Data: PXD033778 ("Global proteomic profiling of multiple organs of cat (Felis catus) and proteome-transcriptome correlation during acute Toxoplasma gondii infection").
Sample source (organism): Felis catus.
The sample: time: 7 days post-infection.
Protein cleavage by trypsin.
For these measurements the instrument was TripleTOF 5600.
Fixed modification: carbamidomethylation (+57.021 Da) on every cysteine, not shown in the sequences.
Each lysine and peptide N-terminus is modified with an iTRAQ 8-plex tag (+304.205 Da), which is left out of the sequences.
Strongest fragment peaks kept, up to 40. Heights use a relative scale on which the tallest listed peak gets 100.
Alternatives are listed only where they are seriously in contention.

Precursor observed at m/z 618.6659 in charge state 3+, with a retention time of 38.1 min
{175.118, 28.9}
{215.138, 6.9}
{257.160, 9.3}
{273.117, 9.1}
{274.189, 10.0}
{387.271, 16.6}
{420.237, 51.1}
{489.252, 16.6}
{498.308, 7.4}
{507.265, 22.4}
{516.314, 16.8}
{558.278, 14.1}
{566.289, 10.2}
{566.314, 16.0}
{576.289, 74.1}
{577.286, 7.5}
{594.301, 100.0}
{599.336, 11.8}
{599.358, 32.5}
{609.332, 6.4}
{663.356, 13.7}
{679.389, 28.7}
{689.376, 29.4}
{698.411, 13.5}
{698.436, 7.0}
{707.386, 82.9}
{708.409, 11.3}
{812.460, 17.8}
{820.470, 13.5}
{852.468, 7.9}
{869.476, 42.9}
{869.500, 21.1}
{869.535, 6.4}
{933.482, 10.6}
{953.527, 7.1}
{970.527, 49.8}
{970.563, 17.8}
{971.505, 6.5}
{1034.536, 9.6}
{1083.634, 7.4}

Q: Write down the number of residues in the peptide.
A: 14 amino acid residues.

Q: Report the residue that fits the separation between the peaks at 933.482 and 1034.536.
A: The residue matching the gap of 101.054 is threonine (T), residue mass 101.048.

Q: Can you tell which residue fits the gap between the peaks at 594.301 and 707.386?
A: gap=113.085; residue=leucine or isoleucine (L/I); residue mass=113.084

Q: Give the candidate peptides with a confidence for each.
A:
  DSSLLTGNVM[+15.9949]ELVR, almost certain

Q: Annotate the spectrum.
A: y1 +R 175.12, y2 +V 274.19, y3 +L 387.27, y4 +E 516.31, y5 +M[+15.9949] 663.36, y8 +GNV 933.48, y9 +T 1034.54, b1 +D 420.24, b2 +S 507.27, b3 +S 594.30, b4 +L 707.39, b5 +L 820.47, y2-NH3 257.16, y4-H2O 498.31, y7-CH4SO 812.46, y9-CH4SO 970.53, b2-H2O 489.25, b3-H2O 576.29, b4-H2O 689.38, a3 566.31, a4 679.39, internal LT 215.14, internal TGN 273.12

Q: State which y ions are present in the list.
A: y1, y2, y3, y4, y5, y8 and y9.